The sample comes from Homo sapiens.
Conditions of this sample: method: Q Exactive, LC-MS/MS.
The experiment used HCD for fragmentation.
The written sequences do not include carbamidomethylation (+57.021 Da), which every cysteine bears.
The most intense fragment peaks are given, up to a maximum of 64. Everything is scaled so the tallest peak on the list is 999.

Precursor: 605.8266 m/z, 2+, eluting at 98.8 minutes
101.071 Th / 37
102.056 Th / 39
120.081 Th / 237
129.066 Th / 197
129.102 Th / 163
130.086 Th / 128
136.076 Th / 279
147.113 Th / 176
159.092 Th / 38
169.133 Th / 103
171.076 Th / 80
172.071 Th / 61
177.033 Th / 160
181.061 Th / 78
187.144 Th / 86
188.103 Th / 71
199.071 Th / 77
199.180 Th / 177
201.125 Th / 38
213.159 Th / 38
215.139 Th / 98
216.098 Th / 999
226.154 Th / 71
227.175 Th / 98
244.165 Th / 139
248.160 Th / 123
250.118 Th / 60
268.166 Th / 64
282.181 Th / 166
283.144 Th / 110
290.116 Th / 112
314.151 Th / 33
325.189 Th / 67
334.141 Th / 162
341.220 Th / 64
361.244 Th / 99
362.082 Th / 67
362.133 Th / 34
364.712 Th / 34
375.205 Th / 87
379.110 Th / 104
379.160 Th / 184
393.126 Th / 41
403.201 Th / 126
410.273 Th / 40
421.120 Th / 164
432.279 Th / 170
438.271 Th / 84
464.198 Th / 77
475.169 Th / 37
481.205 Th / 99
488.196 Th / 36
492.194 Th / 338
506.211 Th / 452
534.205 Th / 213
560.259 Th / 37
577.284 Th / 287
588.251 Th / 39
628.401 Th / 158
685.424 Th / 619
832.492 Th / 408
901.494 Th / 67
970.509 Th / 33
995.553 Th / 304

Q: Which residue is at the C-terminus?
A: That is lysine (K).

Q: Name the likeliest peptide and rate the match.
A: TNYFGPVALTK
Est. probability: 99%

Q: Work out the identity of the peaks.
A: 120.081 immonium F, 129.102 y1-H2O, 130.086 y1-NH3, 136.076 immonium Y, 147.113 y1, 187.144 int(LT-CO), 188.103 a2, 199.071 b2-NH3, 215.139 int(LT), 216.098 b2, 248.160 y2, 268.166 int(PVA), 325.189 int(GPVA), 361.244 y3, 362.133 b3-NH3, 379.160 b3, 432.279 y4, 628.401 y6, 685.424 y7, 832.492 y8, 995.553 y9

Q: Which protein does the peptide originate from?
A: Dehydrogenase/reductase SDR family member 7B (DHRS7B, Q6IAN0), residues 165 to 175.

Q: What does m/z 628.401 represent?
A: That peak, m/z 628.401, is y6: the last 6 residues (PVALTK), charge 1+.

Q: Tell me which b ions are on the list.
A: b2 and b3.